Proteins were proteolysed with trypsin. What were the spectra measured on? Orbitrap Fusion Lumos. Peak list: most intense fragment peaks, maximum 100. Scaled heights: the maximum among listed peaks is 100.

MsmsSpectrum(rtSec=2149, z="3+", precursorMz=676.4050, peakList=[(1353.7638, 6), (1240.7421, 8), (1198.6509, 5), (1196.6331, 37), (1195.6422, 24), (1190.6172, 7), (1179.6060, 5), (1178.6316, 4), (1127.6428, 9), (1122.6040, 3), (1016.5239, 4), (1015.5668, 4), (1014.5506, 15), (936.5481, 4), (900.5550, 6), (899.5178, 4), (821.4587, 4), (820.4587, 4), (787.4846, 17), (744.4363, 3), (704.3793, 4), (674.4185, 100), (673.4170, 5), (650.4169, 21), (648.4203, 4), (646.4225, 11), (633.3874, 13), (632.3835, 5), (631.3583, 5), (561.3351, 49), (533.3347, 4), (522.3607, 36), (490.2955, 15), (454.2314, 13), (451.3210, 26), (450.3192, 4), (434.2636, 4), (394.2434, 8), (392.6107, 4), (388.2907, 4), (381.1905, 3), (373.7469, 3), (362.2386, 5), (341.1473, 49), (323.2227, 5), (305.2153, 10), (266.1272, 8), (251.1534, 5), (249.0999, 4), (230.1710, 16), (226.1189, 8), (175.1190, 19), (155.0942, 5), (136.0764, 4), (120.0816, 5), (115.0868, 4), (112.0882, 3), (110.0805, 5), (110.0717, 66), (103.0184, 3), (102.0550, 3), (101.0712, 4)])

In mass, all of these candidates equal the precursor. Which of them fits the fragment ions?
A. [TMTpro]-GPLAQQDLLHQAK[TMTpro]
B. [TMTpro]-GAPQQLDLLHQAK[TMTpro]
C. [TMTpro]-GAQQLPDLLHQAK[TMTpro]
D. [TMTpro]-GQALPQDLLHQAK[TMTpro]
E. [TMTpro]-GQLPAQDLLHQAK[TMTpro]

Option: D; peptide: [TMTpro]-GQALPQDLLHQAK[TMTpro].

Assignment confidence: 99%
Assignments:
451.32: y1 +K[TMTpro]
522.36: y2 +A
650.42: y3 +Q
787.48: y4 +H
394.24: y4(2+)
900.56: y5 +L
362.24: b1 +[TMTpro]-G
490.30: b2 +Q
561.34: b3 +A
674.42: b4 +L
899.52: b6 +PQ
1014.55: b7 +D
1127.64: b8 +L
1240.74: b9 +L
633.39: y3-NH3
533.33: a3
646.42: a4
226.12: internal-PQ
251.15: internal-LH
266.13: internal-HQ
341.15: internal-PQD
454.23: internal-LPQD
704.38: internal-PQDLLH
101.07: imm. Q
110.07: imm. H
305.22: cleaved tag